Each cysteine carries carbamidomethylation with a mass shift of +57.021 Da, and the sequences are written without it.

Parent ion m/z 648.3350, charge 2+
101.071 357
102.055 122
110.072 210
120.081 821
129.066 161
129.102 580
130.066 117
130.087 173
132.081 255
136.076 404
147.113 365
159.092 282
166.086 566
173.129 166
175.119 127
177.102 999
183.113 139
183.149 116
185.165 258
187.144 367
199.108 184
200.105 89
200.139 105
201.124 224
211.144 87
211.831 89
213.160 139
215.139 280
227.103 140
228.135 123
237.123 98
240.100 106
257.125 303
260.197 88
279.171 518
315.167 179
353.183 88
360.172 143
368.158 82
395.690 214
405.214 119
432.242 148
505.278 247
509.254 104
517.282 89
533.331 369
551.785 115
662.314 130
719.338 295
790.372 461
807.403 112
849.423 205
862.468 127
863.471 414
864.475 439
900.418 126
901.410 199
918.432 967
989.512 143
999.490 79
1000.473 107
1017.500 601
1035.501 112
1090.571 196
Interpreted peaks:
- y1, 166.086
- y2, 279.171
- b3, 405.214
- b5, 662.314
- b6, 719.338
- b6^2+, 360.172
- b7, 790.372
- b7^2+, 395.690
- b8, 918.432
- b9, 1017.500
- b9^2+, 509.254
- b8-H2O, 900.418
- b8-NH3, 901.410
- b9-H2O, 999.490
- b9-NH3, 1000.473
- internal QGA, 257.125
- immonium Q, 101.071
- immonium E, 102.055
- immonium F, 120.081
Putative peptide: KFEEQGAQVLF (0.99)
Elemental formula: C60H90N14O18
Precursor error: -0.2 ppm
Cleavages seen: 7 of 10
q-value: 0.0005
Species: Saccharomyces cerevisiae

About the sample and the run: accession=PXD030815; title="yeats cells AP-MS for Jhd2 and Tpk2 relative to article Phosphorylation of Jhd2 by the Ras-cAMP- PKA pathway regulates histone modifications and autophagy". Source organism: Saccharomyces cerevisiae. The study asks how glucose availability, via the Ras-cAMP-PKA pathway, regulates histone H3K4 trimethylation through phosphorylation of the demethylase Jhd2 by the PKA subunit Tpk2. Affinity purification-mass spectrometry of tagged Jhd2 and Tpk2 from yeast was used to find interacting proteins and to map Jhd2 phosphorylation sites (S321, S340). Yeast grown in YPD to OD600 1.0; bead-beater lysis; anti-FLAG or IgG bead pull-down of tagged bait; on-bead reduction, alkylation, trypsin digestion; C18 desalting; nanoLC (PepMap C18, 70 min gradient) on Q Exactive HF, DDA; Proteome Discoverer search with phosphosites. Conditions of this sample: material: affinity-purified protein complexes from cell lysate; medium: YPD rich medium; time: grown to OD600 1.0; extract: anti-FLAG or IgG bead affinity purification, on-bead trypsin digest. Digest: trypsin. Acquired on Q Exactive HF with HCD.